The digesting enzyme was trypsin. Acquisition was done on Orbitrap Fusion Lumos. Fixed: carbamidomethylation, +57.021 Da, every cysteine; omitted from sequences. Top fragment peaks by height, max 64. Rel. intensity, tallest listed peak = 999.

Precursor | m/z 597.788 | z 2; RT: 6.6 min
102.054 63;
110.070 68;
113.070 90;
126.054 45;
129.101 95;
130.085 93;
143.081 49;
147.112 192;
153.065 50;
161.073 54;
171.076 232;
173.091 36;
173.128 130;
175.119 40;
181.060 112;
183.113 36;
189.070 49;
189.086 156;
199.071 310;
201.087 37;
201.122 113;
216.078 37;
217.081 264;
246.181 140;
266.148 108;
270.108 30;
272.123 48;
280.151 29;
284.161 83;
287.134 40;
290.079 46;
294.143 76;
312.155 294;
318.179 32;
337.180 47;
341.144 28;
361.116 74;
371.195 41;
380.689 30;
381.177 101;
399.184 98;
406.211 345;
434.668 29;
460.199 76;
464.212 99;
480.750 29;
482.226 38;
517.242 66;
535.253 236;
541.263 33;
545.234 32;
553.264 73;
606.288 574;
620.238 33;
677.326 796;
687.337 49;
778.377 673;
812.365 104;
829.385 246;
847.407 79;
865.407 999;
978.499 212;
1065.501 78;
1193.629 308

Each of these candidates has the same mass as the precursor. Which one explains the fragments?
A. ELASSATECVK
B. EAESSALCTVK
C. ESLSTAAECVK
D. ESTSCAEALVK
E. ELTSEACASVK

C
Count the b and y ions that match: 4 for A, 3 for B, 10 for C, 4 for D and 2 for E.

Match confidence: 0.99
Ion assignments:
mz,ion
102.054,a(1)+
129.101,y(1)-H2O+
130.085,y(1)-NH3+
143.081,int(AA)
147.112,y(1)+
173.091,int(TA)
173.128,int(SL-CO)
183.113,int(SL-H2O)
189.086,a(2)+
199.071,b(2)-H2O+
201.087,int(AE)
201.122,int(SL)
217.081,b(2)+
246.181,y(2)+
272.123,int(AAE)
290.079,int(EC)
312.155,b(3)-H2O+
361.116,int(AEC)
380.689,y(7)-H2O++
381.177,y(7)-NH3++
399.184,b(4)-H2O+
406.211,y(3)+
517.242,y(4)-H2O+
535.253,y(4)+
606.288,y(5)+
677.326,y(6)+
778.377,y(7)+
865.407,y(8)+
978.499,y(9)+